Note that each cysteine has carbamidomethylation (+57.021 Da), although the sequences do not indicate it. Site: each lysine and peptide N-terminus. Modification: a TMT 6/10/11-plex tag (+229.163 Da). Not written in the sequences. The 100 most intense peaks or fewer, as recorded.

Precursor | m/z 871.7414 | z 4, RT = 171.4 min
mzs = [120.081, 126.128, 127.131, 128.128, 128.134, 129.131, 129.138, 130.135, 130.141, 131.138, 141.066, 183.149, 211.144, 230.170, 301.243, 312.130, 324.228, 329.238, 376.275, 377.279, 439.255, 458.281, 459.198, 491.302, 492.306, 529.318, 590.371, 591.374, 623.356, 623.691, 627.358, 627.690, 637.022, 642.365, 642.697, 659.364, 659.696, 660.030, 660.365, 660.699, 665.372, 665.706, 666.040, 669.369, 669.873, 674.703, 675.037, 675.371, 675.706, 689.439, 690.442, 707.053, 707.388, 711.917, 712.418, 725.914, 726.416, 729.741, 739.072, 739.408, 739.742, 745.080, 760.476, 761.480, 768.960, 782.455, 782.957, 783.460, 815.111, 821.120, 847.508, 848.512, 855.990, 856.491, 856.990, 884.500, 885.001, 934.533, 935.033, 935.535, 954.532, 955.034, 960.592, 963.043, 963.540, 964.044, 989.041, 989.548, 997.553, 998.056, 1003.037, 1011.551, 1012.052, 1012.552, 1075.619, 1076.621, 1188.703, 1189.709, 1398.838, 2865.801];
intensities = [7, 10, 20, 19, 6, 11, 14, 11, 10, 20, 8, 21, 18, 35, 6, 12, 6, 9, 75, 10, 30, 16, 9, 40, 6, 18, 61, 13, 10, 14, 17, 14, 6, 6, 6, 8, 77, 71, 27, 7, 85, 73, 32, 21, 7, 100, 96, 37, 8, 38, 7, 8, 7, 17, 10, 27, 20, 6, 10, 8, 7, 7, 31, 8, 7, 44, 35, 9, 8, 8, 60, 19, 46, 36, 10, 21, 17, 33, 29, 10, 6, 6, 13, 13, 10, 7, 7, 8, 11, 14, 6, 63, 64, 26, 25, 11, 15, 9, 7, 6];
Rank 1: VEAPQALRENILFGM(ox)GNPLLDISAVVDK
Match confidence: confident, 99%
Share of listed intensity explained: 47%
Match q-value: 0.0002
Taxon: Homo sapiens
Order taken from the database: P4-N10, M15-N17, P18-L19
Peak identities: 120.081 -> immonium F; 126.128 -> reporter ion; 127.131 -> reporter ion; 128.128 -> reporter ion; 128.134 -> reporter ion; 129.131 -> reporter ion; 129.138 -> reporter ion; 130.135 -> reporter ion; 130.141 -> reporter ion; 131.138 -> reporter ion; 183.149 -> PL-CO internal; 211.144 -> PL internal; 230.170 -> cleaved tag; 301.243 -> a1; 324.228 -> PLL internal; 329.238 -> b1; 376.275 -> y1; 377.279 -> y1 isotope; 439.255 -> PLLD internal; 458.281 -> b2; 491.302 -> y2; 492.306 -> y2 isotope; 529.318 -> b3; 590.371 -> y3; 591.374 -> y3 isotope; 669.369 -> b10^2; 669.873 -> b10^2 isotope; 689.439 -> y4; 690.442 -> y4 isotope; 725.914 -> b11^2; 726.416 -> b11^2 isotope; 760.476 -> y5; 761.480 -> y5 isotope; 782.455 -> b12^2; 782.957 -> b12^2 isotope; 783.460 -> b12^2 2nd isotope; 847.508 -> y6; 848.512 -> y6 isotope; 855.990 -> b13^2; 856.491 -> b13^2 isotope; 856.990 -> b13^2 2nd isotope; 884.500 -> b14^2; 885.001 -> b14^2 isotope; 960.592 -> y7; 1075.619 -> y8; 1076.621 -> y8 isotope; 1188.703 -> y9; 1189.709 -> y9 isotope; 1398.838 -> y11

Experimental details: Organism of origin: Homo sapiens. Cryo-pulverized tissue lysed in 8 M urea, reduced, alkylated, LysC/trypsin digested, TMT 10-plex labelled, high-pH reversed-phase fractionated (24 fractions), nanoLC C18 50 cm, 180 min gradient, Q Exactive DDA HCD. Digest: trypsin. Measured on Q Exactive (HCD).